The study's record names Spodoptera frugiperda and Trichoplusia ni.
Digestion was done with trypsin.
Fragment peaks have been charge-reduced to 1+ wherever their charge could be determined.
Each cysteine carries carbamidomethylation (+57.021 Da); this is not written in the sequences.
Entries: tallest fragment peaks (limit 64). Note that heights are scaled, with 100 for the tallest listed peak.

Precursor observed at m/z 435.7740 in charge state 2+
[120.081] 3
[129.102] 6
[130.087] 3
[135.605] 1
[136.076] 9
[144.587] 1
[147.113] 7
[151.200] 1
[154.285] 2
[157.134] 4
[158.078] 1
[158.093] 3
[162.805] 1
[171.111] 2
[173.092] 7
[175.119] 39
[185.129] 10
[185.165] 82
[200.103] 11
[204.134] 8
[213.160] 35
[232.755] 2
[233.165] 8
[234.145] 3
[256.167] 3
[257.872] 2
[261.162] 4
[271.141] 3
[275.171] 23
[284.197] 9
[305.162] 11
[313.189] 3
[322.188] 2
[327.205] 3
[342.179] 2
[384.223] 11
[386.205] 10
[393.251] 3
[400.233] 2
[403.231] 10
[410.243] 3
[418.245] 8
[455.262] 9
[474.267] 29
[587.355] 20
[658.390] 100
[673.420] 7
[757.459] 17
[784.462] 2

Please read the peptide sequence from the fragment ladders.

Neutral mass 869.533 Da (precursor m/z 435.7740, 2+).

y series | from C-terminus | start H2O + H+ (19.018):
y1 147.113: +128.095 = K
y2 204.134: +57.021 = G
y3 275.171: +71.037 = A
y4 403.231: +128.060 = Q
y5 474.267: +71.036 = A
y6 587.355: +113.088 = L/I
y7 658.390: +71.035 = A
y8 757.459: +99.069 = V
MH+ exceeds the last y ion by 113.08, corresponding to L/I

Series: b; read from: N-terminus; start: a proton (1.007):
b2 213.160: +212.153 = possibly L/I + V (order not shown)
b3 284.197: +71.037 = A

Match = LVALAQAGK, mass (calc.) = 869.533 Da. The mass differences alone cannot distinguish L from I.

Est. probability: 99%
Marked peaks:
147.11	y1
204.13	y2
275.17	y3
403.23	y4
474.27	y5
587.36	y6
658.39	y7
757.46	y8
213.16	b2
284.20	b3
129.10	y1-H2O
130.09	y1-NH3
386.21	y4-NH3
185.17	a2
157.13	internal AL-CO
171.11	internal VA
185.13	internal AL
200.10	internal AQ
256.17	internal ALA
271.14	internal AQA
313.19	internal LAQ
384.22	internal ALAQ